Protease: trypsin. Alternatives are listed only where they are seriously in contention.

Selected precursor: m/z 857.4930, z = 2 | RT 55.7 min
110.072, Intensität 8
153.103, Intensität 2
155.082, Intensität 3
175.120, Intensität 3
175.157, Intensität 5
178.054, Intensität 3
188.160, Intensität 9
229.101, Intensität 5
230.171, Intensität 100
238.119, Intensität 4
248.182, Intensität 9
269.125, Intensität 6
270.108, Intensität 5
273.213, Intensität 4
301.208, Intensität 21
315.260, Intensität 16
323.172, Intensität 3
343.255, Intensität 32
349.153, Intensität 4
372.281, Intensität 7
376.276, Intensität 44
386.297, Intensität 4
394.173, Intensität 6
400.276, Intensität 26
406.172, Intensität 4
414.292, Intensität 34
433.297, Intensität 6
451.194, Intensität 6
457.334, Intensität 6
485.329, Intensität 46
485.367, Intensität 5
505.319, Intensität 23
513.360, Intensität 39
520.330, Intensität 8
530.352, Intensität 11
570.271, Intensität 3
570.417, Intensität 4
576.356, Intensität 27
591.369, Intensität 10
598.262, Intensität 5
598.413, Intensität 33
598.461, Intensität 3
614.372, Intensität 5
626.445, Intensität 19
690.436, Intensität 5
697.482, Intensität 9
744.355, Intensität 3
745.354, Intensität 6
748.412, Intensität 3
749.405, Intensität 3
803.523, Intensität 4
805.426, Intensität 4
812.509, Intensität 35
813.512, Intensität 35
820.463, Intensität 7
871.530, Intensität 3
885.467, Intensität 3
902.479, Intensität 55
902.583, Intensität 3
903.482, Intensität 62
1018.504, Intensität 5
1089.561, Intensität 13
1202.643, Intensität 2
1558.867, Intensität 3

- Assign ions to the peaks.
  155.08 (internal PG), 230.17 (whole tag), 270.11 (internal DPG), 315.26 (a1), 343.26 (b1), 376.28 (y1), 386.30 (a2), 414.29 (b2), 457.33 (a3), 485.33 (b3), 505.32 (y2), 570.42 (a4), 576.36 (y3), 598.41 (b4), 697.48 (b5), 748.41 (y5), 805.43 (y6), 812.51 (b6), 813.51 (b6 M+1), 902.48 (y7), 903.48 (y7 M+1)

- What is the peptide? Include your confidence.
  [TMT6plex]-LAALVDPGGDAEK[TMT6plex]
How sure: secure, 99%

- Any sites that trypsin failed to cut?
  No missed cleavages.